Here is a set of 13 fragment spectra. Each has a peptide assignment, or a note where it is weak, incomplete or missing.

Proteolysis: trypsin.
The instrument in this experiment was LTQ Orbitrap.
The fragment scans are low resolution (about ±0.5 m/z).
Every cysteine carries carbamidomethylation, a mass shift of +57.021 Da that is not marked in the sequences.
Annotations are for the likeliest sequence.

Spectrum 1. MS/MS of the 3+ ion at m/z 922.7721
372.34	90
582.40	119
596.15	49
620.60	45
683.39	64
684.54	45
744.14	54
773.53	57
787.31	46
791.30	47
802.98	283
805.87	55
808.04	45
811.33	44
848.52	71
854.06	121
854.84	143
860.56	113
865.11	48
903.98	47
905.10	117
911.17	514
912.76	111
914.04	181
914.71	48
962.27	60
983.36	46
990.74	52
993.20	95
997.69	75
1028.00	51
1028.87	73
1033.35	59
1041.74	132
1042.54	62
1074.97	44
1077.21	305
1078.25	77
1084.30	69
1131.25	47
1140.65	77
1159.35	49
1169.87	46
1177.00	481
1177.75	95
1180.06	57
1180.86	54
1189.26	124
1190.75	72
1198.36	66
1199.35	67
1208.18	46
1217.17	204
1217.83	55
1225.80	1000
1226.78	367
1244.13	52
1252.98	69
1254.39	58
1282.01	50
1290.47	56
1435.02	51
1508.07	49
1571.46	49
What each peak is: 372.34 -> y4; 582.40 -> y6; 683.39 -> y7; 914.71 -> y10; 1041.74 -> y20(2+); 1077.21 -> y21(2+); 1177.00 -> y23(2+); 1225.80 -> y24(2+); 1198.36 -> b23(2+); 1189.26 -> b23-H2O(2+); 860.56 -> y16-H2O(2+) or y25(3+)
Peptide: TSQPTVASGSISHQDLY(ph)SGSTPLPAGK
Conf.: 45%
Runners-up: TSQPTVASGSISHQDLYS(ph)GSTPLPAGK - 25%; TSQPTVASGSISHQDLYSGS(ph)TPLPAGK - 5%; TSQPTVASGS(ph)ISHQDLYSGSTPLPAGK - 5%

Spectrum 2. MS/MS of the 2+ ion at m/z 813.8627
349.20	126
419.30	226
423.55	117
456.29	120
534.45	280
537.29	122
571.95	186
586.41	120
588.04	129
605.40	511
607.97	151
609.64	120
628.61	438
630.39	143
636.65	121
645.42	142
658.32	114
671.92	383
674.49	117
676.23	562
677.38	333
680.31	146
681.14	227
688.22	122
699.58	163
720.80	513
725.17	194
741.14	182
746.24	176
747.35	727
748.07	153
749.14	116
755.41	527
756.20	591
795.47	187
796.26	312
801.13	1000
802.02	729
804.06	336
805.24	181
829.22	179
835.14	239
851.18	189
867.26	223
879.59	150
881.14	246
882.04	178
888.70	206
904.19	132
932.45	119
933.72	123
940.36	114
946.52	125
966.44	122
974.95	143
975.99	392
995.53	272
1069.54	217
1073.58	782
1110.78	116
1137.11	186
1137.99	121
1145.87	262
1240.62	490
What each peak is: 419.30 -> y3; 534.45 -> y4; 605.40 -> y5; 676.23 -> y6; 747.35 -> y7; 1073.58 -> y11; 1240.62 -> y12; 720.80 -> y14(2+); 756.20 -> y15(2+); 658.32 -> y6-H2O; 628.61 -> y13-H3PO4(2+); 671.92 -> y14-H3PO4(2+); 456.29 -> b5-H3PO4; 995.53 -> b12-H3PO4; 537.29 -> y11(2+) or b5-NH3
Peptide: DASLS(ph)PSAAAAADLMR
Conf.: 98%
Molecular formula: C63H108N19O27PS

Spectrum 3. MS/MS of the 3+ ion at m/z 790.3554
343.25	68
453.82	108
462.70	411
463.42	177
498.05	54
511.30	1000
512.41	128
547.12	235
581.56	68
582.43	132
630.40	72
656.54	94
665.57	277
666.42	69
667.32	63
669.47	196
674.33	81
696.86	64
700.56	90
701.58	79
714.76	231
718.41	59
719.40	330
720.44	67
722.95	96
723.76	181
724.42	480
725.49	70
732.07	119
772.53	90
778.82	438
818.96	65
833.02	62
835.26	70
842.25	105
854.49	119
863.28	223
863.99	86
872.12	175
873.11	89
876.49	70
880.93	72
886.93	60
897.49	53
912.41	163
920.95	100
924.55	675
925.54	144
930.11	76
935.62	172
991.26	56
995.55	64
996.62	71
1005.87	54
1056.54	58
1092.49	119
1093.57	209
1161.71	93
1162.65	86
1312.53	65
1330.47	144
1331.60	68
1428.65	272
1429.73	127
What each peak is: 511.30 -> y5; 582.43 -> y6; 669.47 -> y7; 924.55 -> y10; 462.70 -> y10(2+); 995.55 -> y11; 547.12 -> y12(2+); 630.40 -> y13(2+); 935.62 -> y18(2+); 1056.54 -> y20(2+); 723.76 -> b12(2+); 1161.71 -> y13-H3PO4; 581.56 -> y13-H3PO4(2+); 463.42 -> b8-H3PO4(2+); 1093.57 -> b9-NH3; 722.95 -> b13-H3PO4(2+); 880.93 -> b17-H3PO4(2+); 920.95 -> b17-H2O(2+); 1092.49 -> b9-H2O or y12; 1162.65 -> y13-H3PO4+i
Peptide: QELES(ph)LRSSS(ph)PAPASSAPAPAR
Conf.: 50%
Runners-up: QELESLRS(ph)SS(ph)PAPASSAPAPAR - 25%; QELESLRSS(ph)S(ph)PAPASSAPAPAR - 15%

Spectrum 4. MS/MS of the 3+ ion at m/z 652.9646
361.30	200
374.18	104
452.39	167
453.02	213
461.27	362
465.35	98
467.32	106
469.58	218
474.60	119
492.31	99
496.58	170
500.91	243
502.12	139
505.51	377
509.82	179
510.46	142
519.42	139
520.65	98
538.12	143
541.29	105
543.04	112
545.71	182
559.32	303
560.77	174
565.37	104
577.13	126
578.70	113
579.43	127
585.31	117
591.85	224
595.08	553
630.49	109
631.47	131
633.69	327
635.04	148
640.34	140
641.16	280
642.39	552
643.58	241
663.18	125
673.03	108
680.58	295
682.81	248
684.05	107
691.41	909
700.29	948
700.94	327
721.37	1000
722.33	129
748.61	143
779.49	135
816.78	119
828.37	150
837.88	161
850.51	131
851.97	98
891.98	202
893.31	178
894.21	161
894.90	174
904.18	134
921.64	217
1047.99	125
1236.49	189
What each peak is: 374.18 -> y3; 461.27 -> y4; 721.37 -> y6; 361.30 -> y6(2+); 850.51 -> y7; 633.69 -> y12(2+); 595.08 -> b5; 1236.49 -> b12; 700.29 -> b13(2+); 891.98 -> b17(2+); 541.29 -> y5-NH3; 837.88 -> y16-H3PO4(2+); 505.51 -> b11-H3PO4(2+); 691.41 -> b13-H2O(2+); 722.33 -> y6+i
Peptide: SPS(ph)SRPATTAAEYPSAQR
Conf.: 35%
Runners-up: S(ph)PSSRPATTAAEYPSAQR - 25%; SPSS(ph)RPATTAAEYPSAQR - 20%; SPSSRPATT(ph)AAEYPSAQR - 10%

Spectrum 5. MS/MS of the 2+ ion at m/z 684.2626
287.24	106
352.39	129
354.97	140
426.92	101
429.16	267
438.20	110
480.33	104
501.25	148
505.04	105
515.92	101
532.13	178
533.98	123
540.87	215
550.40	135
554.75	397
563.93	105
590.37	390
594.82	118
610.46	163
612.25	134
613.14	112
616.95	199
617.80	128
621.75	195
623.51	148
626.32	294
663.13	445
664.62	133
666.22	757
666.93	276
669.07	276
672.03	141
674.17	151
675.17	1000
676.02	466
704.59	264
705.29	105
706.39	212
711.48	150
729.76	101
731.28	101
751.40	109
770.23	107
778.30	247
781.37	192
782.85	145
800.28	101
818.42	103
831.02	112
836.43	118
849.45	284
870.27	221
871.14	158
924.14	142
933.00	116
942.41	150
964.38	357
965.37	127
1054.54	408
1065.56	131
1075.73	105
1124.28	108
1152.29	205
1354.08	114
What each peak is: 532.13 -> y4; 663.13 -> y5; 778.30 -> y6; 849.45 -> y7; 964.38 -> y8; 1065.56 -> y9; 1152.29 -> y10; 612.25 -> y11(2+); 590.37 -> b7; 705.29 -> b8; 836.43 -> b9; 287.24 -> y3-H3PO4; 751.40 -> y7-H3PO4; 501.25 -> b6-H2O; 818.42 -> b9-H2O; 1054.54 -> b11 or y10-H3PO4; 675.17 -> precursor-H2O(2+)
Peptide: SGASTDADMFAS(ph)K
Conf.: 99%
Molecular formula: C52H83N14O25PS

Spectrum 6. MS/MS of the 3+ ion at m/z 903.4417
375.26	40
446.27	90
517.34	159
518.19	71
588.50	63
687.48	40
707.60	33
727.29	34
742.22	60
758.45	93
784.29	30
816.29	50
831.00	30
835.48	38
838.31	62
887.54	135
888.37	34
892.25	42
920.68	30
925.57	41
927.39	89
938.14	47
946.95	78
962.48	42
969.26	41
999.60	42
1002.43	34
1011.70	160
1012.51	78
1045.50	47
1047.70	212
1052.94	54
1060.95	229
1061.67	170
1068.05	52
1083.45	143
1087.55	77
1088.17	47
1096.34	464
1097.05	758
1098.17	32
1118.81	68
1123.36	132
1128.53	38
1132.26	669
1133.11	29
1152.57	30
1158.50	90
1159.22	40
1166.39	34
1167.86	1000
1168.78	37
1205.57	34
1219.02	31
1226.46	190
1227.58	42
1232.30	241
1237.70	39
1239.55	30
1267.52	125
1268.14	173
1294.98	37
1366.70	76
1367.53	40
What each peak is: 375.26 -> y3; 446.27 -> y4; 517.34 -> y5; 816.29 -> y8; 887.54 -> y9; 1045.50 -> y11; 1158.50 -> y12; 927.39 -> y19(2+); 1226.46 -> b12; 946.95 -> b20(2+); 1011.70 -> b21(2+); 1060.95 -> b22(2+); 1096.34 -> b23(2+); 1132.26 -> b24(2+); 1167.86 -> b25(2+); 1232.30 -> b26(2+); 1267.52 -> b27(2+); 1205.57 -> y26-H3PO4(2+); 758.45 -> b9-H3PO4; 838.31 -> b9-H2O; 999.60 -> b11-H3PO4; 1128.53 -> b12-H3PO4; 1047.70 -> b23-H3PO4(2+); 1083.45 -> b24-H3PO4(2+); 1123.36 -> b24-H2O(2+); 518.19 -> y5+i; 888.37 -> y9+i; 1227.58 -> b12+i
Peptide: SLTTS(ph)GSAALQEPGAVLSAAEVAAAEAR
Conf.: 30%
Runners-up: SLTTSGS(ph)AALQEPGAVLSAAEVAAAEAR - 25%; SLT(ph)TSGSAALQEPGAVLSAAEVAAAEAR - 15%; SLTT(ph)SGSAALQEPGAVLSAAEVAAAEAR - 15%

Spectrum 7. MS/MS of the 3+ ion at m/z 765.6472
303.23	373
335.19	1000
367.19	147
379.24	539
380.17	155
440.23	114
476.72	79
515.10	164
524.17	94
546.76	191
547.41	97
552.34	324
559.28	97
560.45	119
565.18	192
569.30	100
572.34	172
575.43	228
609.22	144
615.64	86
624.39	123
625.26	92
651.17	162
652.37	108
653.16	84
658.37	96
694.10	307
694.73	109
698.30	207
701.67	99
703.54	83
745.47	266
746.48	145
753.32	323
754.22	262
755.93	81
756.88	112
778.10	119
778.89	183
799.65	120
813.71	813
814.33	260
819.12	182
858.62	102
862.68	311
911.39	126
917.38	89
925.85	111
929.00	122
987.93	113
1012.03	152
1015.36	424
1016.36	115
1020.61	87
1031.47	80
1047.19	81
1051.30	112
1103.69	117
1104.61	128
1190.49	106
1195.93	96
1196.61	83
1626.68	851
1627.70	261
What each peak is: 303.23 -> y2; 572.34 -> y5; 335.19 -> y6(2+); 658.37 -> y12(2+); 799.65 -> y14(2+); 440.23 -> b4; 569.30 -> b5; 698.30 -> b6; 1196.61 -> b10; 1626.68 -> b14; 862.68 -> b15(2+); 476.72 -> y9-H2O(2+); 552.34 -> b5-NH3; 987.93 -> b18-H2O(2+); 1012.03 -> b19-H3PO4(2+); 813.71 -> b14(2+) or b15-H3PO4(2+); 1627.70 -> b14+i
Peptide: LQVVEES(ph)DSEEDDAPPGDQR
Conf.: 70%
Runners-up: LQVVEESDS(ph)EEDDAPPGDQR - 20%

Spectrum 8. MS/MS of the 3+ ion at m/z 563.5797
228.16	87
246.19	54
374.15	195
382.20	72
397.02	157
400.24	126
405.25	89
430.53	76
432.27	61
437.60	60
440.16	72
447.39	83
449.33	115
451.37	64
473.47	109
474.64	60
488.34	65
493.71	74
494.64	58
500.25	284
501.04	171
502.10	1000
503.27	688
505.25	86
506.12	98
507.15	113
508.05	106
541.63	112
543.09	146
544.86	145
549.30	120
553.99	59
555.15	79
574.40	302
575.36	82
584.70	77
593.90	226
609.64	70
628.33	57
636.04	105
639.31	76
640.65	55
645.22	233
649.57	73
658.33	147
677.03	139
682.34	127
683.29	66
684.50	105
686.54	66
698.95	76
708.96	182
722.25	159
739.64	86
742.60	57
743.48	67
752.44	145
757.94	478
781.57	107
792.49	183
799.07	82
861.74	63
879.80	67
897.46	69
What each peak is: 246.19 -> y2; 374.15 -> y3; 574.40 -> y5; 645.22 -> y6; 792.49 -> y7; 397.02 -> y7(2+); 432.27 -> y8(2+); 682.34 -> y14(2+); 897.46 -> b10; 449.33 -> b10(2+); 593.90 -> b13(2+); 658.33 -> b14(2+); 722.25 -> b15(2+); 757.94 -> b16(2+); 628.33 -> y6-NH3; 382.20 -> b5-H3PO4; 400.24 -> b10-H3PO4(2+); 544.86 -> b13-H3PO4(2+); 228.16 -> b3-H3PO4 or y2-H2O; 549.30 -> b12-H2O(2+) or b6-H2O; 708.96 -> b16-H3PO4(2+) or y15-H2O(2+); 575.36 -> y5+i
Peptide: S(ph)SAPGSTSAAFAAEQAR
Conf.: 45%
Runners-up: SS(ph)APGSTSAAFAAEQAR - 40%; SSAPGS(ph)TSAAFAAEQAR - 5%

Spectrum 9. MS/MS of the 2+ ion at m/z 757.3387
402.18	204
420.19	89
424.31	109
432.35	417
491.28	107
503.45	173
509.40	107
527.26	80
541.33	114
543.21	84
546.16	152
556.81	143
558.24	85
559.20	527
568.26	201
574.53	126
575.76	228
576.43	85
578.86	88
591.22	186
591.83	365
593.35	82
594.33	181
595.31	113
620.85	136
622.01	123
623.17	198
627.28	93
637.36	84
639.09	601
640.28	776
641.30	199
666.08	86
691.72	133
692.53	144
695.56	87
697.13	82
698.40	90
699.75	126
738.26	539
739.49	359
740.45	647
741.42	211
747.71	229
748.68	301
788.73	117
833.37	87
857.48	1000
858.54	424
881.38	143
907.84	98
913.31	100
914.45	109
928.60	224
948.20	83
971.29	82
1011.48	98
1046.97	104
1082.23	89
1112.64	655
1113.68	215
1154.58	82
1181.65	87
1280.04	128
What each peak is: 432.35 -> y4; 503.45 -> y5; 574.53 -> y6; 857.48 -> y9; 928.60 -> y10; 1112.64 -> y12; 640.28 -> y13(2+); 402.18 -> b3; 1011.48 -> b10; 1181.65 -> y13-H3PO4; 568.26 -> b5-H2O; 559.20 -> b6-H3PO4; 738.26 -> b7-H2O; 558.24 -> a5; 748.68 -> precursor-H2O(2+); 858.54 -> y9+i; 1113.68 -> y12+i
Peptide: SM(ox)S(ph)PSAVPSAASLGR
Conf.: 98%
Molecular formula: C58H101N18O25PS

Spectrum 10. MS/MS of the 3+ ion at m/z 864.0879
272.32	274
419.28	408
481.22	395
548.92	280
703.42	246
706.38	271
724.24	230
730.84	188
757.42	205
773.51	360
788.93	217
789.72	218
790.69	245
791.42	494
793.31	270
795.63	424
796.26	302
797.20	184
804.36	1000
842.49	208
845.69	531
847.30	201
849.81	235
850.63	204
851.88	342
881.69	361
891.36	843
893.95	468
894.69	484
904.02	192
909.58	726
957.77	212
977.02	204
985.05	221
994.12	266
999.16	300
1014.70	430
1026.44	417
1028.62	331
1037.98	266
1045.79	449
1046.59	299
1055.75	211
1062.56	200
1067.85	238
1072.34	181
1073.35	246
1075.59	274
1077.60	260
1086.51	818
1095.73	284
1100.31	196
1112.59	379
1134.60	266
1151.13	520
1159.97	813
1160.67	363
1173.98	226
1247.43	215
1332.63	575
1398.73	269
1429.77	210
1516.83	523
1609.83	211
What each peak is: 272.32 -> y2; 419.28 -> y3; 773.51 -> y7; 893.95 -> y20(2+); 1055.75 -> y23(2+); 481.22 -> b4; 804.36 -> b7; 891.36 -> b8; 1075.59 -> b10; 1332.63 -> b13; 845.69 -> b18(2+); 909.58 -> b20(2+); 1086.51 -> b24(2+); 706.38 -> b7-H3PO4; 1077.60 -> b24-H2O(2+); 1151.13 -> b25-H2O(2+); 724.24 -> b15(2+) or b16-H3PO4(2+); 1159.97 -> b25(2+) or b26-H3PO4(2+)
Peptide: T(ph)PSDPLLSPSGLSGGVSGAGPSGLFPR
Conf.: 50%
Runners-up: TPS(ph)DPLLSPSGLSGGVSGAGPSGLFPR - 35%

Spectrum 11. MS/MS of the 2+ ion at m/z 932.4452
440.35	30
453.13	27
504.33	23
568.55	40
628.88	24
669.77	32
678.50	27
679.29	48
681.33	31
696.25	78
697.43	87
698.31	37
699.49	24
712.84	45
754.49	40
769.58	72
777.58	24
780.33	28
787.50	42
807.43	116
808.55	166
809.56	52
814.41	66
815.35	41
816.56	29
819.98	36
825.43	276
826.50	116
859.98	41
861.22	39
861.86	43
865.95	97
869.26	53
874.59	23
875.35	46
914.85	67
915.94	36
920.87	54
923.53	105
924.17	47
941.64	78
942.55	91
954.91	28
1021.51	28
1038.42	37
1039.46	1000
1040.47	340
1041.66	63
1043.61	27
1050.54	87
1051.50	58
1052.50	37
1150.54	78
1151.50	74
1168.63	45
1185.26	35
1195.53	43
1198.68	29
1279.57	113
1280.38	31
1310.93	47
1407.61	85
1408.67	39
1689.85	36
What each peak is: 814.41 -> y6; 942.55 -> y8; 1039.46 -> y9; 1168.63 -> y10; 712.84 -> y12(2+); 440.35 -> b5; 825.43 -> b8; 1050.54 -> b11; 1689.85 -> b16; 787.50 -> y7-H3PO4; 1021.51 -> y9-H2O; 1150.54 -> y10-H2O; 1198.68 -> y11-H3PO4; 1279.57 -> y11-NH3; 1407.61 -> y12-NH3; 678.50 -> b7-H2O; 679.29 -> b7-NH3; 807.43 -> b8-H2O; 808.55 -> b8-NH3; 923.53 -> precursor-H2O(2+); 809.56 -> b8-NH3+i; 815.35 -> y6+i; 826.50 -> b8+i; 1040.47 -> y9+i; 1051.50 -> b11+i; 1280.38 -> y11-NH3+i; 1408.67 -> y12-NH3+i
Peptide: AAALLQQEPGAS(ph)TELER
Conf.: 55%
Runners-up: AAALLQQEPGAST(ph)ELER - 45%

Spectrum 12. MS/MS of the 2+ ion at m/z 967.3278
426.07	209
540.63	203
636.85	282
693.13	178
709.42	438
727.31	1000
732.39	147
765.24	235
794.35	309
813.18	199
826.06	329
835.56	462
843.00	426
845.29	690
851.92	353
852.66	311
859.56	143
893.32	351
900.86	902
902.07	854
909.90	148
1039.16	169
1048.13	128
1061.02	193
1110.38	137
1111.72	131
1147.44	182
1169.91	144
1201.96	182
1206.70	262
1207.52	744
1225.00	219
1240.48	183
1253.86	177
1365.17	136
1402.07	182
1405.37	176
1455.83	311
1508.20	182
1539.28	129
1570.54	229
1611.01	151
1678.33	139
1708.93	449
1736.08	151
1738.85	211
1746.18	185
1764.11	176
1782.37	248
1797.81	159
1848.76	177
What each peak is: 1207.52 -> y10; 727.31 -> b6; 1110.38 -> b9; 1455.83 -> b12; 1570.54 -> b13; 900.86 -> b15(2+); 859.56 -> y14-H2O(2+); 794.35 -> b14-H3PO4(2+); 851.92 -> b15-H3PO4(2+); 709.42 -> y6 or b6-H2O
Peptide: VVYHEVS(ph)ESDDDDDDD
Conf.: 65%
Runners-up: VVYHEVSES(ph)DDDDDDD - 25%

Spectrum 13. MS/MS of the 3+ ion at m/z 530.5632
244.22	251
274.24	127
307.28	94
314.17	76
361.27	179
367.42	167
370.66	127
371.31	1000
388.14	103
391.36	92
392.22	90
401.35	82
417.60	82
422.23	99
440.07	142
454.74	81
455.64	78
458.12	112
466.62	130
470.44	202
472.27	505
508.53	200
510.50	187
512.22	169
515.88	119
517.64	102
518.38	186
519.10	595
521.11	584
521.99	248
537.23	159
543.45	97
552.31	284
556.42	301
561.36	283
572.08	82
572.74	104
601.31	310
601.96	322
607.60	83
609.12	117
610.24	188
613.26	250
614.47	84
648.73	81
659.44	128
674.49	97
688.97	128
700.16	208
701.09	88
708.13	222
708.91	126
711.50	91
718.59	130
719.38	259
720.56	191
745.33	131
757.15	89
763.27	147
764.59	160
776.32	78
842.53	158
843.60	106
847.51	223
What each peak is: 274.24 -> y2; 371.31 -> y3; 556.42 -> y5; 613.26 -> y6; 719.38 -> b6; 776.32 -> b7; 561.36 -> b13-H3PO4(2+); 601.31 -> b13-H2O(2+); 610.24 -> b13(2+) or b14-H3PO4(2+)
Peptide: YPSS(ph)GFGGGSGGQPVR
Conf.: 60%
Runners-up: YPS(ph)SGFGGGSGGQPVR - 30%; Y(ph)PSSGFGGGSGGQPVR - 5%